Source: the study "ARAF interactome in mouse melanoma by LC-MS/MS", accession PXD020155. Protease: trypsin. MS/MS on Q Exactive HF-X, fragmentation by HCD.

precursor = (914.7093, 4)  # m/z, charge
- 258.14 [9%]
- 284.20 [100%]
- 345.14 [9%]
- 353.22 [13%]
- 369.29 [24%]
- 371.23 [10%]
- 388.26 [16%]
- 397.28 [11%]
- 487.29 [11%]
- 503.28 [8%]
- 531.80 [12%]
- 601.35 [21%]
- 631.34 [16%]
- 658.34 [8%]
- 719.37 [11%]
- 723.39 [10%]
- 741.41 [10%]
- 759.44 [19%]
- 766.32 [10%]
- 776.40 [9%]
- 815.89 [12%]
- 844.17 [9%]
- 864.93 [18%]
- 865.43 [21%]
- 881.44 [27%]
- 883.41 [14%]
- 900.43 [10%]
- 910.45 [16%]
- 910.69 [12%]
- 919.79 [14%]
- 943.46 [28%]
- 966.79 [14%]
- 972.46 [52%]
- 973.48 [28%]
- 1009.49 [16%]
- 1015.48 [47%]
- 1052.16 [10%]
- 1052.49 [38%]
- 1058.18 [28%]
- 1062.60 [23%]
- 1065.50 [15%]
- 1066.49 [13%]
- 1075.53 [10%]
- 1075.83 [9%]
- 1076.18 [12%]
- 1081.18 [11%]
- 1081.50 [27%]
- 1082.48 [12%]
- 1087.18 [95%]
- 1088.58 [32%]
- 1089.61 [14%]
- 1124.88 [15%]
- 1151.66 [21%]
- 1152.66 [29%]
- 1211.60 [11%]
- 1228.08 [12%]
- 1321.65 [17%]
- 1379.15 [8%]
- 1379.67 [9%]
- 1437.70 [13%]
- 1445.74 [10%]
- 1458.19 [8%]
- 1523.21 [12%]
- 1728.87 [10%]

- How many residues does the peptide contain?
  33 residues in total.

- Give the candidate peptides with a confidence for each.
  LGLLSQESADGYSHLREAPADEDIDTLKQDLQK
Chance of being right: 99%

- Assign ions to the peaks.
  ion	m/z
b3	284.20
y29^3	1087.18
y26^3	972.46
y27^3	1015.48
y9	1088.58
y28^3	1058.18
y25^3	943.46
y23^3	881.44
a4	369.29
y15^2+i	865.43
y10^2	601.35
y6	759.44
y15^2	864.93
b13	1321.65
y3	388.26
precursor-NH3^4	910.45
y5	631.34
y30^3	1124.88
y24^3	919.79
precursor-NH3^4+i	910.69
b23^2	1228.08
b4	397.28
y21^2	1211.60
y8^2	487.29
b7	741.41
y3-NH3	371.23
y15	1728.87
y12^2	723.39
y12	1445.74
y2-NH3	258.14
int SQE	345.14
y26^2	1458.19
y24^2	1379.15
y4	503.28

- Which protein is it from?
  Ankycorbin (Rai14, Q9EP71), residues 509 to 541.

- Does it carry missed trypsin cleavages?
  Uncut after R16 and K28; total 2.